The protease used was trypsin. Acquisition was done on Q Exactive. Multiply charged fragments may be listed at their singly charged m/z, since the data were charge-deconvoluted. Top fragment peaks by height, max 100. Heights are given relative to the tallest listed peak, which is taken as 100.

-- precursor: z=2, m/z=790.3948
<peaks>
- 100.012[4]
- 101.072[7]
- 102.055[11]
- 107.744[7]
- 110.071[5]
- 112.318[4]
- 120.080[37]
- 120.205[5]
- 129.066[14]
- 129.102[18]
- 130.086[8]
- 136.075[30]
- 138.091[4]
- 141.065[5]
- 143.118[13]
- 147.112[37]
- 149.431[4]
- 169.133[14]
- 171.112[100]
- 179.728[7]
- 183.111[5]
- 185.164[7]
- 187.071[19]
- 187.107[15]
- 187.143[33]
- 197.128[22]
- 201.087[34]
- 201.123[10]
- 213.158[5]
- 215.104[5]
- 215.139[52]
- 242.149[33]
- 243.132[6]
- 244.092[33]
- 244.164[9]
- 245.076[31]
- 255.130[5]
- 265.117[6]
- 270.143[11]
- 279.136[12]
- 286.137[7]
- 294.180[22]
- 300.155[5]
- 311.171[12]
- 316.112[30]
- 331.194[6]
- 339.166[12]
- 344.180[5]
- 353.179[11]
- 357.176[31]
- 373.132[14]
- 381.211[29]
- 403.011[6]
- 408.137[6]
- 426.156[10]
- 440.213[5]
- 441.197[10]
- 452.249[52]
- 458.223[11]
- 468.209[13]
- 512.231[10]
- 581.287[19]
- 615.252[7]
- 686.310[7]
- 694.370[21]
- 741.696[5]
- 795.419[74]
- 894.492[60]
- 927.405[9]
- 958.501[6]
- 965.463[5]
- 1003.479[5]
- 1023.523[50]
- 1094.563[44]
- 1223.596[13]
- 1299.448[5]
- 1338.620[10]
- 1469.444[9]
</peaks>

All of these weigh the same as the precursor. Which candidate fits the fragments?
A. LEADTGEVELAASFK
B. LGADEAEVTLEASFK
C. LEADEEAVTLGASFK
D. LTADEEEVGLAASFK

B - LGADEAEVTLEASFK.

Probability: 99%
Identified fragments:
| m/z | ion |
|---|---|
| 147.112 | y1 |
| 294.180 | y2 |
| 381.211 | y3 |
| 452.249 | y4 |
| 581.287 | y5 |
| 694.370 | y6 |
| 795.419 | y7 |
| 894.492 | y8 |
| 1023.523 | y9 |
| 1094.563 | y10 |
| 1223.596 | y11 |
| 1338.620 | y12 |
| 171.112 | b2 |
| 242.149 | b3 |
| 357.176 | b4 |
| 129.102 | y1-H2O |
| 130.086 | y1-NH3 |
| 339.166 | b4-H2O |
| 468.209 | b5-H2O |
| 143.118 | a2 |
| 101.072 | int GA-CO |
| 129.066 | int GA |
| 183.111 | int VT-H2O |
| 187.071 | int AD |
| 187.143 | int TL-CO |
| 197.128 | int TL-H2O |
| 201.087 | int EA |
| 201.123 | int VT |
| 215.139 | int TL |
| 243.132 | int LE |
| 244.092 | int GAD |
| 245.076 | int DE |
| 300.155 | int AEV |
| 316.112 | int ADE |
| 344.180 | int TLE |
| 373.132 | int GADE |
| 102.055 | imm(E) |
| 120.080 | imm(F) |